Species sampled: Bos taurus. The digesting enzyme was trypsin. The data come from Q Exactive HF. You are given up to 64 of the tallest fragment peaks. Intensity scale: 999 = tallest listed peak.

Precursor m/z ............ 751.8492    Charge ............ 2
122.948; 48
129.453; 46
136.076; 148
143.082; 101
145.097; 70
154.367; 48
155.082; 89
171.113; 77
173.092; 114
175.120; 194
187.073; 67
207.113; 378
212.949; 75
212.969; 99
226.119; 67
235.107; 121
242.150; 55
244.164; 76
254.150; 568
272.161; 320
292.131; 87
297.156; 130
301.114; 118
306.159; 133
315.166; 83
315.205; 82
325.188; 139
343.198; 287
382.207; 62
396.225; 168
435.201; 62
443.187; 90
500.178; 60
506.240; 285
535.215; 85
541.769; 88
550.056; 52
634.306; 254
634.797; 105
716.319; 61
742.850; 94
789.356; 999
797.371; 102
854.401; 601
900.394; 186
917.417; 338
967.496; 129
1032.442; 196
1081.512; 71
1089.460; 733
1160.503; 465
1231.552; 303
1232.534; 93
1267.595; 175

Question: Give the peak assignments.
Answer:
| m/z | ion |
|---|---|
| 175.120 | y1 +R |
| 306.159 | y2 +M |
| 435.201 | y3 +E |
| 506.240 | y4 +A |
| 789.356 | y7 +PAD |
| 917.417 | y8 +Q |
| 1032.442 | y9 +D |
| 1089.460 | y10 +G |
| 1160.503 | y11 +A |
| 1231.552 | y12 +A |
| 173.092 | b2 +AT |
| 272.161 | b3 +V |
| 343.198 | b4 +A |
| 900.394 | y8-17 |
| 155.082 | b2-18 |
| 254.150 | b3-18 |
| 325.188 | b4-18 |
| 396.225 | b5-18 |
| 145.097 | a2 |
| 244.164 | a3 |
| 315.205 | a4 |
| 742.850 | p-18^2 |
| 143.082 | int. AA |
| 171.113 | int. VA |
| 187.073 | int. AD |
| 226.119 | int. QP |
| 242.150 | int. VAA |
| 297.156 | int. QPA |
| 301.114 | int. GDQ |

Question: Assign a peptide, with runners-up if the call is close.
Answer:
- ATVAAGDQPADAEMR (prob. 99%)
Probably co-isolated: AYGENIGYSEKDR/2 at m/z 751.35, with b2 235.107, b3 292.131, b5 535.215, y7 854.401, y11 1267.595